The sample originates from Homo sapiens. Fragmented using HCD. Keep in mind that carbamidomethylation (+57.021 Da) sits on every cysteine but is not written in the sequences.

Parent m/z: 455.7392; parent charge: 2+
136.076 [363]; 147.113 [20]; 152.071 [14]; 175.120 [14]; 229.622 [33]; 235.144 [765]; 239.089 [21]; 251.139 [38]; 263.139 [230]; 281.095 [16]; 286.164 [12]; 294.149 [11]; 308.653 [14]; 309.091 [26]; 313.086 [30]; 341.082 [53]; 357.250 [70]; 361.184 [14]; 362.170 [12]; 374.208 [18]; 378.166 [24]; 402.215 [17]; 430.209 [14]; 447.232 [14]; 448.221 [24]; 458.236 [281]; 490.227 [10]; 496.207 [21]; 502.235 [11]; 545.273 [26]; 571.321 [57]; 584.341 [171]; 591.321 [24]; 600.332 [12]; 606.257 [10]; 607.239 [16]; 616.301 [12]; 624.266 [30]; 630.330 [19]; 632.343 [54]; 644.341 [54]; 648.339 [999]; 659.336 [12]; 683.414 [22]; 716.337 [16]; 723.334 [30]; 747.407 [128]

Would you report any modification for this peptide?
Yes. Present: oxidation on M5.

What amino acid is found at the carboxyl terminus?
That is lysine (K).

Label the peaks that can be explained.
648.34 (y6), 235.14 (a2), 136.08 (imm(Y)), 263.14 (b2), 584.34 (y6-CH4SO), 747.41 (y7), 357.25 (y3), 591.32 (y5), 683.41 (y7-CH4SO), 147.11 (y1), 630.33 (y6-H2O), 374.21 (y7^2), 490.23 (b5-CH4SO)

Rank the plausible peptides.
YVGSM[Oxidation]PLK (confidence 99%)